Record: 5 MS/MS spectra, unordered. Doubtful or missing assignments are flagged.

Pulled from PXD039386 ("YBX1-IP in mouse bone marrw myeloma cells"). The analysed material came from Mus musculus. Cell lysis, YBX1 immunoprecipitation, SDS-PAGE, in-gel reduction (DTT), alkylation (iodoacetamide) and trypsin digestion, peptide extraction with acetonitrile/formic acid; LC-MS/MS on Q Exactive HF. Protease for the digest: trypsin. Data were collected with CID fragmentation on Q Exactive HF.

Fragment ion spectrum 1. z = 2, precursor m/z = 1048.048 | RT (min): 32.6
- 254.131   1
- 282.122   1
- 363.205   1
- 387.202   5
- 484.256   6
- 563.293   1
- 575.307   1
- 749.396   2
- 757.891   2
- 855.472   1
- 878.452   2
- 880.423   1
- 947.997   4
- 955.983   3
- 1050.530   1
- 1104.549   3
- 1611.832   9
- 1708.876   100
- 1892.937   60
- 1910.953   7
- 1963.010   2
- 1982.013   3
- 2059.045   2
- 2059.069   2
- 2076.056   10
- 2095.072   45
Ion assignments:
- 749.40: y6
- 878.45: y7-H2O
- 1611.83: y13
- 1708.88: y14
- 1982.01: y17
Call: LVSSPQTIMELFFQEVAR
Assignment confidence: low, 45%

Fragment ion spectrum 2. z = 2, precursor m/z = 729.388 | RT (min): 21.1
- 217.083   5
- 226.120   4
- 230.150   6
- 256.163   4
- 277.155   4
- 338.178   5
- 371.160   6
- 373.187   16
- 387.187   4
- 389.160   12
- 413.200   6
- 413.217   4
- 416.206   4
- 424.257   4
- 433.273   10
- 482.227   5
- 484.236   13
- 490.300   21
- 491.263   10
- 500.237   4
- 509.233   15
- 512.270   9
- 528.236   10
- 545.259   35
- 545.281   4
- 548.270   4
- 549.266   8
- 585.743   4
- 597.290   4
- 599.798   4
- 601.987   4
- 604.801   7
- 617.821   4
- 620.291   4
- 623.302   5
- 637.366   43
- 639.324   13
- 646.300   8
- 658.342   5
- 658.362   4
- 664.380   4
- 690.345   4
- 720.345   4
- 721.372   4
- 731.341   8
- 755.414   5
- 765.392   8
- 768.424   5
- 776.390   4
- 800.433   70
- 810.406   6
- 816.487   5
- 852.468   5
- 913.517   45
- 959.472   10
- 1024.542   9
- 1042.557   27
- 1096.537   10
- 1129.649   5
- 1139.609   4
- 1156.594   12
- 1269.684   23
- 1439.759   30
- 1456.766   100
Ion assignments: none made
Call: unidentified

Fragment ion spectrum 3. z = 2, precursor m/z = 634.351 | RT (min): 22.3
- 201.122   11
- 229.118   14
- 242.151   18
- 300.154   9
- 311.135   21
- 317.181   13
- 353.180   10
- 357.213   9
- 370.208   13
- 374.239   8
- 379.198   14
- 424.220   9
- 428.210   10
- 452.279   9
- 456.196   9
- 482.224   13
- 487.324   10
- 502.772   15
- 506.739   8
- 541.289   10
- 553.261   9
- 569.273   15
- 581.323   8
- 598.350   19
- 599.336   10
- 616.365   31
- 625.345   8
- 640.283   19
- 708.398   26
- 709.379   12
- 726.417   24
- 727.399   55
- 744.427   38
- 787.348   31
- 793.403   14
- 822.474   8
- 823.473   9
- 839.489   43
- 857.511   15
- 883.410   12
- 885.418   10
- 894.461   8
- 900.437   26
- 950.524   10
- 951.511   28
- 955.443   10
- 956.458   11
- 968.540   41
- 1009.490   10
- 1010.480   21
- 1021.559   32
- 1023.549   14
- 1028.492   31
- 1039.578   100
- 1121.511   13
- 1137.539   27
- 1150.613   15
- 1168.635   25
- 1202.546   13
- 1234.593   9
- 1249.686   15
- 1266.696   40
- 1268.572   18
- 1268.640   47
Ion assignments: none made
Call: no confident match

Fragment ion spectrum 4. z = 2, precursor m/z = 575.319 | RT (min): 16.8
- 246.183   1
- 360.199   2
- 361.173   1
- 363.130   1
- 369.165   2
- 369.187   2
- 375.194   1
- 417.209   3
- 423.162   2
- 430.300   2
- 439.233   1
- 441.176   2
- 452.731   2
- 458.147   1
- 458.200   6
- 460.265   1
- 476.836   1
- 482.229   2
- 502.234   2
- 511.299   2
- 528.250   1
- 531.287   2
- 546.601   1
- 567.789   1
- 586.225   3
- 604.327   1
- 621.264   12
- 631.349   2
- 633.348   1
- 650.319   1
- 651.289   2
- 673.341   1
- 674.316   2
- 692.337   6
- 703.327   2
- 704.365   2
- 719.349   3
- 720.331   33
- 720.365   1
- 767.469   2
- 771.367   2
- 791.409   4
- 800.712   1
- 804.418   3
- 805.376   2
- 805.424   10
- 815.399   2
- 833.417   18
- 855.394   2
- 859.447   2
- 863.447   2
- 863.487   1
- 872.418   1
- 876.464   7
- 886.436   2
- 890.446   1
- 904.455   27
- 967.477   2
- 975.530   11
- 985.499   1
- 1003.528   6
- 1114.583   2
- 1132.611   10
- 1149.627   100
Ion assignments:
- 246.18: y2
- 417.21: b7^2+
- 430.30: y4
- 441.18: b4-NH3
- 452.73: b8^2+
- 458.20: b4
- 621.26: b5
- 692.34: a6
- 720.33: b6
- 805.42: a7
- 815.40: b7-H2O
- 833.42: b7
- 876.46: a8
- 886.44: b8-H2O
- 904.46: b8
- 975.53: a9
- 985.50: b9-H2O
- 1003.53: b9
- 1149.63: precursor
Call: ERGDYVLAVK
Assignment confidence: moderate, 80%

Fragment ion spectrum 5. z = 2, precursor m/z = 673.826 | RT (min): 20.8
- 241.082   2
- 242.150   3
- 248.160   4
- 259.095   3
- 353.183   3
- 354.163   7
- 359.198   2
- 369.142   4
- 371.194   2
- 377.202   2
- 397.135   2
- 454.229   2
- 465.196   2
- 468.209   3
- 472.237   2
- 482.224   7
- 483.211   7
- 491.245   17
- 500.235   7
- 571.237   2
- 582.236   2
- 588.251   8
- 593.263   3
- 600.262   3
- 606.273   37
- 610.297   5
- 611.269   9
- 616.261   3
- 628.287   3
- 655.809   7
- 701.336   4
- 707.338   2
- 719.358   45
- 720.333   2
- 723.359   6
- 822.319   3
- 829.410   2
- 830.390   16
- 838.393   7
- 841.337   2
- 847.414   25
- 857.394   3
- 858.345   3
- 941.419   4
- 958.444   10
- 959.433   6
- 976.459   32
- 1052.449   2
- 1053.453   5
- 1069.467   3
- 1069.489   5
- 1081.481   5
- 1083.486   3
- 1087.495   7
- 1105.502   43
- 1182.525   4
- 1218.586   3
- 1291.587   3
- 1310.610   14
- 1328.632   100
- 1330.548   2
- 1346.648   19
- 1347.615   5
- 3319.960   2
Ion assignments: none made
Call: no peptide assigned